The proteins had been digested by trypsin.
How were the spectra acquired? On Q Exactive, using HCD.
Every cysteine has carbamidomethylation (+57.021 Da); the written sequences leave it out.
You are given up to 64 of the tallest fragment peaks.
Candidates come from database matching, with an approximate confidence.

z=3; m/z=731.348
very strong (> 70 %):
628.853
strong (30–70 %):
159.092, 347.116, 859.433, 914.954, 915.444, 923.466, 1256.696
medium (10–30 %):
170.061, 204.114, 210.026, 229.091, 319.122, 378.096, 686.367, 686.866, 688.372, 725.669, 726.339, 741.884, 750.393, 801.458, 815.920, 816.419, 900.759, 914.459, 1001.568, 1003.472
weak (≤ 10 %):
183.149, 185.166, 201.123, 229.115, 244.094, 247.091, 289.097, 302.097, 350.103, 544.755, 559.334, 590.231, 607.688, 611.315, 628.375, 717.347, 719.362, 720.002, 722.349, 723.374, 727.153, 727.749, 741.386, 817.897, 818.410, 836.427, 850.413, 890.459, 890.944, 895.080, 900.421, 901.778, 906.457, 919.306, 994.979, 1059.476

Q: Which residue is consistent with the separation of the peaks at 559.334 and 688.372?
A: A difference of 129.038 is observed; it matches glutamate (E), residue mass 129.043.

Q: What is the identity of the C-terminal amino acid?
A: Lysine (K)

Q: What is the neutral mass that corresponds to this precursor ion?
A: Neutral mass = 3 × (m/z − 1.00728) = 2191.022 Da.

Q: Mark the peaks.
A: y11^2+ (628.853); imm. W (159.092); y15^2+ (859.433); y11 (1256.696); y16-17^2+ (914.954); b2 (347.116); y16^2+ (923.466); y17^2+ (1003.472); y14^2+ isotope (816.419); a2 (319.122); y14^2+ (815.920); precursor-17^3+ (725.669); y16-18^2+ (914.459); y8 (1001.568); y13^2+ (750.393); y13-17^2+ (741.884); y5 (688.372); y12^2+ isotope (686.866); y6 (801.458); y12^2+ (686.367); y4 (559.334); y13-18^2+ (741.386); SL internal (201.123); QD internal (244.094); y15-18^2+ (850.413); y17-17^2+ (994.979); b7-17 (919.306); CQ internal (289.097)

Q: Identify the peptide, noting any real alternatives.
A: WCQSMQDPSASLLERQQK
Conf.: high

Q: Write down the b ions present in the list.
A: b2.

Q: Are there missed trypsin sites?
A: 1 in total, after R15.